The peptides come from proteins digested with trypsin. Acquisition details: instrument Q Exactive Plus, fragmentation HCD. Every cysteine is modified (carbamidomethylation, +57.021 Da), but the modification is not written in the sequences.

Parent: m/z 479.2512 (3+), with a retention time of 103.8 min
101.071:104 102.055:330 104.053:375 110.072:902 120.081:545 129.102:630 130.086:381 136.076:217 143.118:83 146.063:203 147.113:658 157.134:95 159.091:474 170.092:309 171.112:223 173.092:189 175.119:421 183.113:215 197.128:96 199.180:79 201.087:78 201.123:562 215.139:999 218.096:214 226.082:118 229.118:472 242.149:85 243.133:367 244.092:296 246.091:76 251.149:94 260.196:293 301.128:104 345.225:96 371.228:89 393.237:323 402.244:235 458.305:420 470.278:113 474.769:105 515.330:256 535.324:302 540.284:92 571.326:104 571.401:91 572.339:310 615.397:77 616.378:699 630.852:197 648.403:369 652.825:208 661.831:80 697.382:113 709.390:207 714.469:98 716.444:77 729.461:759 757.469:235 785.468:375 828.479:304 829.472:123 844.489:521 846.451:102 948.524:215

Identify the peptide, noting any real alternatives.
1. LENMYHLFQLK (prob. 0.99)

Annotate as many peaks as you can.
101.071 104 Imm-Q
102.055 330 Imm-E
104.053 375 Imm-M
110.072 902 Imm-H
120.081 545 Imm-F
129.102 630 y1-H2O
130.086 381 y1-NH3
136.076 217 Imm-Y
143.118 83 ?
146.063 203 ?
147.113 658 y1
157.134 95 ?
159.091 474 ?
170.092 309 ?
171.112 223 ?
173.092 189 ?
175.119 421 ?
183.113 215 ?
197.128 96 ?
199.180 79 ?
201.087 78 ?
201.123 562 ?
215.139 999 a2
218.096 214 ?
226.082 118 ?
229.118 472 ?
242.149 85 ?
243.133 367 b2
244.092 296 ?
246.091 76 ?
251.149 94 ?
260.196 293 y2
301.128 104 ?
345.225 96 ?
371.228 89 y3-NH3
393.237 323 y6++
402.244 235 ?
458.305 420 ?
470.278 113 ?
474.769 105 y7++
515.330 256 ?
535.324 302 y4
540.284 92 y8++
571.326 104 ?
571.401 91 ?
572.339 310 ?
615.397 77 ?
616.378 699 ?
630.852 197 ?
648.403 369 y5
652.825 208 y10-H2O++
661.831 80 y10++
697.382 113 ?
709.390 207 ?
714.469 98 ?
716.444 77 ?
729.461 759 ?
757.469 235 ?
785.468 375 y6
828.479 304 ?
829.472 123 ?
844.489 521 ?
846.451 102 ?
948.524 215 y7
Likely also present: IDLTLLNR [z=2] - y1 175.119, b2 229.118, y3 402.244, y4 515.330, y5 616.378, y6 729.461, y7 844.489